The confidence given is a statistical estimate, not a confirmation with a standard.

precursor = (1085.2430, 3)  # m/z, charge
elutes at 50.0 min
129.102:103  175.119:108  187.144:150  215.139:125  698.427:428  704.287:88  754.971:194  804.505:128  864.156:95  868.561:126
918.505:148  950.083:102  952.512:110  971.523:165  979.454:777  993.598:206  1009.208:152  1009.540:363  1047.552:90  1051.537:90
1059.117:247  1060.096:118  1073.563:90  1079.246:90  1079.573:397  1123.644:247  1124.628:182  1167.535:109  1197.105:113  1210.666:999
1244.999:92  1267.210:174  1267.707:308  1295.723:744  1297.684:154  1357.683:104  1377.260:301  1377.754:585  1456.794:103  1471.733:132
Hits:
  IDNGTYGIC(+71.04)EMSYKVIPILRLEAIPFAR (prob. 40%)
Marked peaks:
175.119 y1
698.427 y12^2+
754.971 y13^2+
804.505 y14^2+
868.561 y15^2+
950.083 y16^2+
993.598 y17^2+
1059.117 y18^2+
1123.644 y19^2+
1210.666 y20^2+
1267.210 y21^2+
1295.723 y22^2+
1377.260 y23^2+
1009.208 y26^3+
1047.552 y27^3+
704.287 b7-NH3
1079.246 precursor-H2O^3+
1079.573 precursor-NH3^3+
1009.540 y26^3+ isotope
1267.707 y21^2+ isotope
1377.754 y23^2+ isotope

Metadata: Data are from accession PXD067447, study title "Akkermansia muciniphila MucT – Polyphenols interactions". The material is from Akkermansia muciniphila ATCC BAA-835. The sample: strain: MucT (ATCC BAA-835); material: cells; medium: basal medium; treatment: vehicle control; time: 21 h. Protease: trypsin. Setup: Orbitrap Exploris 480, HCD.